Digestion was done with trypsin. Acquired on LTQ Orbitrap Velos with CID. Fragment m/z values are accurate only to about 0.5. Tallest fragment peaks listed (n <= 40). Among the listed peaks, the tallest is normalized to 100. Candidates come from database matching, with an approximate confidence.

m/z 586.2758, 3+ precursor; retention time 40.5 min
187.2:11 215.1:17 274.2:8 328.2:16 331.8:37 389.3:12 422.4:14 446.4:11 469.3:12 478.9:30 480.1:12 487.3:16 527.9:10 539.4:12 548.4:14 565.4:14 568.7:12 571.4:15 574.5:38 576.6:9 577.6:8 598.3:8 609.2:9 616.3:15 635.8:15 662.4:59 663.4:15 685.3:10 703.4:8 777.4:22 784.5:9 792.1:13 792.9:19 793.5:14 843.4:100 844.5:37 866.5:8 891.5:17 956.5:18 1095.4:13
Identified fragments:
  274.2 y2+
  565.4 y4+
  662.4 y5+
  331.8 y5++
  777.4 y6+
  389.3 y6++
  891.5 y7+
  446.4 y7++
  527.9 y8++
  571.4 y9++
  635.8 y10++
  792.9 y14++
  487.3 b6+
  616.3 b7+
  703.4 b8+
  866.5 b9+
  1095.4 b11+
  792.1 b15++
  469.3 b6-H2O+
  598.3 b7-H2O+
  685.3 b8-H2O+
  539.4 b11-H2O++
  548.4 b11++ or y4-NH3+
  663.4 y5+ isotope
Sequence: TASGGIESYNDPYQVR
Assignment confidence: 99%
Competing matches: -
Modified residues: none | Formula: C75H113N21O28 | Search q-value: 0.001